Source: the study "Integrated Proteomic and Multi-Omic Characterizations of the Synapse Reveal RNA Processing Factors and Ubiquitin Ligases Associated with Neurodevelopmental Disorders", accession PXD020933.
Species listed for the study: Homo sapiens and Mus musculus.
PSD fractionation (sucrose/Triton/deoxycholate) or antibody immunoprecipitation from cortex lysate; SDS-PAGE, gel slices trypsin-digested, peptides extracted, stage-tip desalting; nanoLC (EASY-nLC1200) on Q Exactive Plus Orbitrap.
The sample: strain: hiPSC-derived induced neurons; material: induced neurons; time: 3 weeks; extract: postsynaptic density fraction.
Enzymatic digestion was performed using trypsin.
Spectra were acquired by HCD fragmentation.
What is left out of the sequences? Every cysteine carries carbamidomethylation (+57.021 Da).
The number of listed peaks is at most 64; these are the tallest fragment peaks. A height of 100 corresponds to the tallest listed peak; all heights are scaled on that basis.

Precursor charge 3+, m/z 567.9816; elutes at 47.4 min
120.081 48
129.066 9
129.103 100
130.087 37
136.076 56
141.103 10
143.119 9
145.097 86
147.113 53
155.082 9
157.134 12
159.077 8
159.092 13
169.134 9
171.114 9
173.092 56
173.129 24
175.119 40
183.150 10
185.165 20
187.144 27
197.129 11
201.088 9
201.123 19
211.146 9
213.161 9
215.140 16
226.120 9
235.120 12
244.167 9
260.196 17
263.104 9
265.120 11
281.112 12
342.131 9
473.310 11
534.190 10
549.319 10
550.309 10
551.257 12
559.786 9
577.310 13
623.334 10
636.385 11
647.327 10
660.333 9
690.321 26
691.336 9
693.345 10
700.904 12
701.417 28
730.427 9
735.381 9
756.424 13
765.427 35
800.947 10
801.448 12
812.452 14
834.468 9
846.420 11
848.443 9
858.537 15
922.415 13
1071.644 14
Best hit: TAEETVNVKEVEIIK
Estimated probability: 0.99
Mods: none | Formula: C74H128N18O27 | Monoisotopic mass: 1700.9196 Da | Matched intensity: 44% | Bonds covered: 10 of 14
Fragment assignments: y1-H2O+ 129.10; y1-NH3+ 130.09; a2+ 145.10; y1+ 147.11; b2-H2O+ 155.08; b2+ 173.09; y3++ 187.14; y2+ 260.20; y11++ 636.39; y12++ 700.90; y6+ 730.43; y13-H2O++ 756.42; y13++ 765.43; y14++ 800.95; y14++ M+1 801.45; y7+ 858.54; y9+ 1071.64